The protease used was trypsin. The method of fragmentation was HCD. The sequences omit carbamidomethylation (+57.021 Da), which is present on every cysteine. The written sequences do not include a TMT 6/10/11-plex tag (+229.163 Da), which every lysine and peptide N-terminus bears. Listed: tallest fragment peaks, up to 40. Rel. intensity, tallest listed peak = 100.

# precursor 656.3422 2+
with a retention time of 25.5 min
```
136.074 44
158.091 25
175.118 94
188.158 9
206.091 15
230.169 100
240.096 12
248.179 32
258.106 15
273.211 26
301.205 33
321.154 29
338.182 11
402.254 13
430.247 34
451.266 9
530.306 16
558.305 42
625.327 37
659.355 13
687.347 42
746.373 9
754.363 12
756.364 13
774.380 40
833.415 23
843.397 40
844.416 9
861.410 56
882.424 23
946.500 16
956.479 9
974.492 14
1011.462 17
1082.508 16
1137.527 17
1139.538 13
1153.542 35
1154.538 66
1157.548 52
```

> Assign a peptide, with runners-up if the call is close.
AEQESSLYR
P(correct): 99%

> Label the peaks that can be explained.
Y immonium: 136.074
y1-NH3: 158.091
y1: 175.118
whole tag: 230.169
int(EQ-H2O): 240.096
int(EQ): 258.106
a1: 273.211
b1: 301.205
y2-NH3: 321.154
y2: 338.182
a2: 402.254
b2: 430.247
y3: 451.266
a3: 530.306
b3: 558.305
y5: 625.327
a4: 659.355
b4: 687.347
y6: 754.363
b5-H2O: 756.364
b5: 774.380
a6: 833.415
b6-H2O: 843.397
b6: 861.410
y7: 882.424
a7: 946.500
b7-H2O: 956.479
b7: 974.492
y8: 1011.462